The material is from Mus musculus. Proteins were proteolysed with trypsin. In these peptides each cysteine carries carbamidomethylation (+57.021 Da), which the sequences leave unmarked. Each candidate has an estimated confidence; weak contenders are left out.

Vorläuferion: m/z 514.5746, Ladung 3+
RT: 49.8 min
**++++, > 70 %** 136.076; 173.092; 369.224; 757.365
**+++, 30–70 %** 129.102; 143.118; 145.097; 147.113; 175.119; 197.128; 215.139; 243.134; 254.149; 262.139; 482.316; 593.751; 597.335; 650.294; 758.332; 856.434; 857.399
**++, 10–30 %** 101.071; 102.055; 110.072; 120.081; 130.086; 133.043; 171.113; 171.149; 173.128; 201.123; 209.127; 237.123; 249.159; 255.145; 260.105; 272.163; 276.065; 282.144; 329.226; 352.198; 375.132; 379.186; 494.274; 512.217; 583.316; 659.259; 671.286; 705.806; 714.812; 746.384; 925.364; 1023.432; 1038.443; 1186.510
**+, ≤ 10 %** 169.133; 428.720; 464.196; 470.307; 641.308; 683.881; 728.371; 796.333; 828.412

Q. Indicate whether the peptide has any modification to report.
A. No, nothing to report.

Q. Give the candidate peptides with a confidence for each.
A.
- LELYSSNRDSDDK | 99%

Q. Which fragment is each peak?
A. y1 +K (147.11), y2 +D (262.14), y4 +SD (464.20), y9 (1023.43), y9++ (512.22), y10++ +Y (593.75), y11++ +L (650.29), y12++ +E (714.81), b2 +LE (243.13), y1-H2O (129.10), y1-NH3 (130.09), y12-H2O++ (705.81), a2 (215.14), E immonium (102.06), Y immonium (136.08)

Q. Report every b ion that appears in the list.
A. b2.

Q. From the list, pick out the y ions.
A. y1, y2, y4, y9, y10, y11 and y12.

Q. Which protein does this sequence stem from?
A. Transmembrane 9 superfamily member 4 (Tm9sf4, Q8BH24), residues 144 to 156.

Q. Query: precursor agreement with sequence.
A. The calculated value is m/z 514.5741, and the resulting error is +0.9 ppm.